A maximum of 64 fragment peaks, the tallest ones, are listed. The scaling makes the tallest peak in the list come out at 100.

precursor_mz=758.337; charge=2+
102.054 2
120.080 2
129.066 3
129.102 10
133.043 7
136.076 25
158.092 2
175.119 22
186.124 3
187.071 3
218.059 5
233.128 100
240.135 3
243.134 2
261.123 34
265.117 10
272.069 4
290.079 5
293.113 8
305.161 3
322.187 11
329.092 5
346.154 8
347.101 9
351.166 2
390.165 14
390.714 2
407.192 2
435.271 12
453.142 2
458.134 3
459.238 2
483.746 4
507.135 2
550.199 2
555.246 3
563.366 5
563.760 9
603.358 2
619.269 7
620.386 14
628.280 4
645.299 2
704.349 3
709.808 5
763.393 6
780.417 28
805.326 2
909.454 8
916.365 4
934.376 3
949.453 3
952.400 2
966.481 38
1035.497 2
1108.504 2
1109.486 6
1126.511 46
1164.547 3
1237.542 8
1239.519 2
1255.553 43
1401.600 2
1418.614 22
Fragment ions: 175.119 (y1 +R), 322.187 (y2 +F), 435.271 (y3 +L), 563.366 (y4 +K), 620.386 (y5 +G), 780.417 (y6 +C(cam)), 390.714 (y6^2), 909.454 (y7 +E), 966.481 (y8 +G), 483.746 (y8^2), 1126.511 (y9 +C(cam)), 563.760 (y9^2), 1255.553 (y10 +E), 628.280 (y10^2), 1418.614 (y11 +Y), 709.808 (y11^2), 261.123 (b2 +PY), 390.165 (b3 +E), 550.199 (b4 +C(cam)), 158.092 (y1-NH3), 305.161 (y2-NH3), 603.358 (y5-NH3), 763.393 (y6-NH3), 949.453 (y8-NH3), 1108.504 (y9-H2O), 1109.486 (y9-NH3), 555.246 (y9-NH3^2), 1237.542 (y10-H2O), 619.269 (y10-H2O^2), 1401.600 (y11-NH3), 233.128 (a2), 186.124 (int GK), 187.071 (int GE), 218.059 (int C(cam)G), 265.117 (int YE-CO), 272.069 (int EC(cam)-H2O), 290.079 (int EC(cam)), 293.113 (int YE), 329.092 (int EC(cam)G-H2O), 346.154 (int C(cam)GK), 347.101 (int EC(cam)G), 453.142 (int YEC(cam)), 459.238 (int C(cam)GKL), 507.135 (int C(cam)GEC(cam)), 102.054 (immonium E), 120.080 (immonium F), 133.043 (immonium C(cam)), 136.076 (immonium Y)
Top hit: PYEC(cam)GEC(cam)GKLFR
Confidence: almost certain
Modified residues: carbamidomethylation on C4 and carbamidomethylation on C7
Formula: C65H98N18O20S2
Bond coverage: 11 of 11

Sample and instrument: Conditions of this sample: run type: standard. Fragmentation used: HCD. Material: synthetic peptides.